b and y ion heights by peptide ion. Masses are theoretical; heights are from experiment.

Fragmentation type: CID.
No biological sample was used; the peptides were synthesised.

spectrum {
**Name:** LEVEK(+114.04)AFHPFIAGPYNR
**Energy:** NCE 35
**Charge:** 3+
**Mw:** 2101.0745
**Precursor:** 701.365
1171.601[0.01] y10
1068.547[0.12] b8
1034.542[0.18] y9
995.003[0.08] y16^2
964.489[0.03] b16^2
937.489[0.50] y8
931.488[0.91] b7
930.481[1.00] y15^2
907.467[0.02] b15^2
880.947[0.27] y14^2
825.936[0.03] b14^2
816.426[0.53] y13^2
790.421[0.08] y7
784.420[0.14] b6
777.409[0.05] b13^2
748.898[0.10] b12^2
713.383[0.09] b5
695.357[0.04] y12^2
677.337[0.29] y6
659.838[0.20] y11^2
656.838[0.11] b10^2
606.299[0.31] y5
586.304[0.31] y10^2
583.304[0.06] b9^2
549.278[0.09] y4
534.777[0.05] b8^2
517.775[0.33] y9^2
471.245[0.08] b4
469.248[0.01] y8^2
452.225[0.10] y3
357.195[0.02] b5^2
342.202[0.06] b3
339.172[0.02] y6^2
275.143[0.02] y4^2
243.134[0.18] b2
}

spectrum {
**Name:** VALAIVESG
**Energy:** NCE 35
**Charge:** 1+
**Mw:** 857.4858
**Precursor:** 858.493
783.461[0.69] b8
696.429[1.00] b7
688.388[0.09] y7
575.304[0.03] y6
567.386[0.56] b6
504.266[0.04] y5
468.318[0.42] b5
355.234[0.14] b4
284.197[0.04] b3
}

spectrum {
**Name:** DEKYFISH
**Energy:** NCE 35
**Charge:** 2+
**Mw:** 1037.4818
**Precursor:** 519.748
923.462[0.01] y7
883.420[0.59] b7
796.388[0.28] b6
794.420[0.17] y6
683.304[0.11] b5
666.325[0.67] y5
536.235[0.16] b4
503.261[0.46] y4
462.235[1.00] y7^2
442.213[0.08] b7^2
398.697[0.04] b6^2
397.713[0.47] y6^2
373.172[0.12] b3
356.193[0.16] y3
342.155[0.04] b5^2
333.666[0.02] y5^2
245.077[0.10] b2
243.109[0.29] y2
156.077[0.44] y1
}

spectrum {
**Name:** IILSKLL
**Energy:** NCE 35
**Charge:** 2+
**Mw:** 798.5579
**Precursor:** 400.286
686.481[0.02] y6
668.471[0.03] b6
573.397[1.00] y5
555.386[0.01] b5
460.313[0.08] y4
373.281[0.01] y3
340.259[0.04] b3
227.175[0.41] b2
}

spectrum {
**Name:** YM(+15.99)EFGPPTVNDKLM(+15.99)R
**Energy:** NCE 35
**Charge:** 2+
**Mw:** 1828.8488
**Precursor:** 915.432
1267.530[0.33] b11
1243.646[0.83] y11
1186.625[1.00] y10
1089.572[0.17] y9
891.472[0.17] y7
833.900[0.17] y14^2
792.403[0.33] y6
760.382[0.33] y13^2
695.861[0.33] y12^2
678.360[0.17] y5
622.327[0.33] y11^2
593.816[0.50] y10^2
563.333[0.50] y4
}

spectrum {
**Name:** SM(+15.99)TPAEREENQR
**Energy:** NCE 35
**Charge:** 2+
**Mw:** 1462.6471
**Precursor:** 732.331
1047.441[1.00] b9
564.773[1.00] y9^2
546.263[0.50] y4
417.220[1.00] y3
416.207[0.50] y6^2
}

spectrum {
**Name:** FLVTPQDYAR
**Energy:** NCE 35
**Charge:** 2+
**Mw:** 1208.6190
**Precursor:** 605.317
1035.515[0.02] b9
964.477[0.02] b8
949.474[0.78] y8
850.405[0.89] y7
801.414[0.03] b7
749.358[1.00] y6
686.387[0.01] b6
652.305[0.02] y5
531.783[0.03] y9^2
524.246[0.02] y4
475.241[0.15] y8^2
461.276[0.29] b4
425.706[0.06] y7^2
409.219[0.04] y3
375.182[0.20] y6^2
360.228[0.18] b3
261.160[0.42] b2
246.156[0.01] y2
}

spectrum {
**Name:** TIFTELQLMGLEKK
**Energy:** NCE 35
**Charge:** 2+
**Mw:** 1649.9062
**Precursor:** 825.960
1436.782[0.18] y12
1376.713[0.04] b12
1289.713[0.20] y11
1247.670[0.05] b11
1188.666[0.18] y10
1134.586[0.04] b10
1077.565[0.05] b9
1059.623[0.41] y9
946.524[0.32] b8
833.440[0.02] b7
818.480[0.20] y7
775.437[0.07] y13^2
752.908[0.01] b13^2
718.895[1.00] y12^2
705.382[0.28] b6
645.360[0.12] y11^2
594.836[0.04] y10^2
592.298[0.03] b5
574.356[0.36] y5
530.315[0.02] y9^2
517.334[0.03] y4
473.773[0.02] y8^2
463.255[0.02] b4
409.744[0.01] y7^2
404.250[0.04] y3
362.207[0.02] b3
275.208[0.07] y2
}

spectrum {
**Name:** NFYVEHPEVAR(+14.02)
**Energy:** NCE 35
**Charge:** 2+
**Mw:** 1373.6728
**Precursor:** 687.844
1186.553[0.40] b10
1115.516[0.04] b9
1113.569[0.32] y9
1016.447[0.05] b8
950.505[0.59] y8
887.405[0.01] b7
851.437[0.79] y7
790.352[0.44] b6
722.394[0.84] y6
653.293[0.14] b5
630.822[0.23] y10^2
593.780[0.02] b10^2
585.336[1.00] y5
558.261[0.05] b9^2
557.288[0.82] y9^2
524.250[0.14] b4
508.727[0.02] b8^2
488.283[0.07] y4
475.756[0.14] y8^2
426.222[0.12] y7^2
425.182[0.62] b3
395.680[0.03] b6^2
361.701[0.04] y6^2
359.240[0.05] y3
293.171[0.03] y5^2
262.119[0.10] b2
260.172[0.01] y2
}

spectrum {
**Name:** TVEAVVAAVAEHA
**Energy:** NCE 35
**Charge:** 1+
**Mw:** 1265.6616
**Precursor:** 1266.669
1177.621[1.00] b12
1165.621[0.03] y12
1066.553[0.06] y11
1040.562[0.08] b11
937.510[0.03] y10
911.520[0.08] b10
866.473[0.04] y9
840.483[0.11] b9
767.405[0.02] y8
741.414[0.12] b8
670.377[0.05] b7
668.336[0.05] y7
599.340[0.02] b6
597.299[0.05] y6
526.262[0.03] y5
427.194[0.03] y4
401.203[0.01] b4
}

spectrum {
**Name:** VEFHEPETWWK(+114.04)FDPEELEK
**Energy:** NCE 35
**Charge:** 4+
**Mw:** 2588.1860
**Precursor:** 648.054
1341.590[0.02] b10
1157.526[0.02] b17^2
1155.510[0.08] b9
1100.984[0.01] b16^2
1038.981[0.03] y15^2
1036.463[0.03] b15^2
1006.473[0.16] y8
974.460[0.07] y14^2
971.942[0.02] b14^2
969.431[0.13] b8
925.933[0.02] y13^2
923.415[0.67] b13^2
868.384[0.11] b7
865.902[0.07] b12^2
861.412[0.17] y12^2
859.404[0.21] y7
830.713[0.22] y18^3
815.034[0.02] b18^3
810.888[0.21] y11^2
792.367[0.22] b11^2
787.699[0.93] y17^3
772.020[0.03] b17^3
744.377[0.78] y6
739.341[0.06] b6
734.325[0.03] b16^3
717.849[0.50] y10^2
692.990[0.03] y15^3
691.311[0.13] b15^3
671.299[0.17] b10^2
642.288[0.02] b5
624.809[0.21] y9^2
617.625[0.05] y13^3
615.946[0.59] b13^3
578.259[0.30] b9^2
577.604[0.07] b12^3
574.611[0.08] y12^3
540.928[0.11] y11^3
528.581[0.11] b11^3
518.282[0.12] y4
513.246[0.05] b4
503.740[0.06] y8^2
485.219[0.10] b8^2
478.902[0.02] y10^3
434.695[0.10] b7^2
430.206[0.08] y7^2
389.239[0.05] y3
376.187[0.02] b3
372.692[1.00] y6^2
321.648[0.03] b5^2
276.155[0.01] y2
259.645[0.03] y4^2
229.118[0.08] b2
}

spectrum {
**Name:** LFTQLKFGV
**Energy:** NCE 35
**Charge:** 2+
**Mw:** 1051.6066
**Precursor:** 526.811
939.530[0.03] y8
935.535[0.11] b8
878.513[0.12] b7
792.461[1.00] y7
731.445[0.12] b6
691.414[0.18] y6
603.350[0.19] b5
563.355[0.28] y5
490.266[0.09] b4
470.269[0.08] y8^2
468.271[0.14] b8^2
450.271[0.31] y4
396.734[0.37] y7^2
362.207[0.12] b3
322.176[0.13] y3
261.160[0.32] b2
175.108[0.05] y2
}

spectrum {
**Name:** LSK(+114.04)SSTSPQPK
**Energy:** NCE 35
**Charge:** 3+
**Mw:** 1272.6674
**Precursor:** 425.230
805.405[0.04] b7
718.373[0.06] b6
657.357[0.10] y6
617.325[0.07] b5
580.799[0.29] y10^2
564.288[0.01] b10^2
556.309[0.44] y5
537.283[0.18] y9^2
530.293[0.03] b4
515.762[0.07] b9^2
469.277[1.00] y4
443.261[0.03] b3
416.214[0.11] y8^2
403.206[0.43] b7^2
372.224[0.07] y3
359.690[0.15] b6^2
329.182[0.11] y6^2
309.166[0.06] b5^2
278.658[0.18] y5^2
265.650[0.01] b4^2
244.166[0.07] y2
235.142[0.14] y4^2
222.134[0.01] b3^2
201.123[0.05] b2
}